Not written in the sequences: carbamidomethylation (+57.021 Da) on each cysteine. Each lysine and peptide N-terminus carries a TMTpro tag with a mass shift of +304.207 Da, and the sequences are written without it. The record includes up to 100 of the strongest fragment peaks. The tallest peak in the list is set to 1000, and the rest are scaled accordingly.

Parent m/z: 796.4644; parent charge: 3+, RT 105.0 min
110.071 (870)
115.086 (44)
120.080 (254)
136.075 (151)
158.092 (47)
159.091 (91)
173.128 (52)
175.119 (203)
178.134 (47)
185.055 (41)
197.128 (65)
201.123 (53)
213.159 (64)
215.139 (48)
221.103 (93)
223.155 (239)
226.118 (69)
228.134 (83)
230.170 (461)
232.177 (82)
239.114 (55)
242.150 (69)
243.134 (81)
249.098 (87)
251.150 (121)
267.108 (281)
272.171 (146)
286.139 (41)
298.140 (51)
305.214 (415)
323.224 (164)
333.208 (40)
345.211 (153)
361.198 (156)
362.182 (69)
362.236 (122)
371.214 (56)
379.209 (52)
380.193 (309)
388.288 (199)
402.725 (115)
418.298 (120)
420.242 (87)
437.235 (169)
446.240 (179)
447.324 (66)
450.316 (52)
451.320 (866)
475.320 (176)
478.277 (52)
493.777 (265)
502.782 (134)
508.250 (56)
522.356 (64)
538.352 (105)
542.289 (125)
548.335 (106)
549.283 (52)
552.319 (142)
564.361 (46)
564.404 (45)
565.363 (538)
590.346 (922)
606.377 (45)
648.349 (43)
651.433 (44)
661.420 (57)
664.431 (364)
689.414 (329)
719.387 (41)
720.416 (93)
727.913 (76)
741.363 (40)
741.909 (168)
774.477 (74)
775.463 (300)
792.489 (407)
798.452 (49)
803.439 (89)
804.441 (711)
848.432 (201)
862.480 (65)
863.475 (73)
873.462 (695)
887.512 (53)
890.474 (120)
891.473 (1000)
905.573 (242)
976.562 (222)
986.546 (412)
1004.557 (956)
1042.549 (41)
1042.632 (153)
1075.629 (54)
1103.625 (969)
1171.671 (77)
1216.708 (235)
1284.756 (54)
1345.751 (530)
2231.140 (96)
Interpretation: GLDVDSLVIEHIQVNK (prob. 0.99)
Modifications: only the fixed ones; Elemental formula: C94[13C]14H181N23[15N]4O32; Matched intensity: 72%; Bonds covered: 15 of 15; Taxon: Mus musculus
Marked peaks: 110.071 immonium H | 173.128 internal-SL-CO | 201.123 internal-SL | 213.159 internal-LV | 215.139 internal-IE-CO | 223.155 internal-HI-CO | 228.134 internal-QV | 239.114 internal-EH-CO | 242.150 internal-IQ | 243.134 internal-IE | 249.098 internal-EH-H2O | 251.150 internal-HI | 267.108 internal-EH | 305.214 intact tag | 362.182 internal-IEH-H2O | 362.236 b1 | 379.209 internal-HIQ | 380.193 internal-IEH | 447.324 a2 | 451.320 y1 | 475.320 b2 | 478.277 internal-HIQV | 508.250 internal-EHIQ | 548.335 y2-NH3 | 565.363 y2 | 590.346 b3 | 661.420 a4 | 664.431 y3 | 689.414 b4 | 741.909 b11^2+ | 774.477 y4-H2O | 775.463 y4-NH3 | 792.489 y4 | 798.452 b12^2+ | 804.441 b5 | 862.480 b13^2+ | 863.475 a6 | 873.462 b6-H2O | 891.473 b6 | 905.573 y5 | 976.562 a7 | 986.546 b7-H2O | 1004.557 b7 | 1042.632 y6 | 1075.629 a8 | 1103.625 b8 | 1171.671 y7 | 1216.708 b9 | 1284.756 y8 | 1345.751 b10

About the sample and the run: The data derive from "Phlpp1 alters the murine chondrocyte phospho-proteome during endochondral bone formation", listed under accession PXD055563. Species sampled: Mus musculus. Experimental condition: material: chondrocytes; extract: total protein (unenriched); fraction: 05. Proteolysis: trypsin. The mass spectrometer was Orbitrap Fusion Lumos.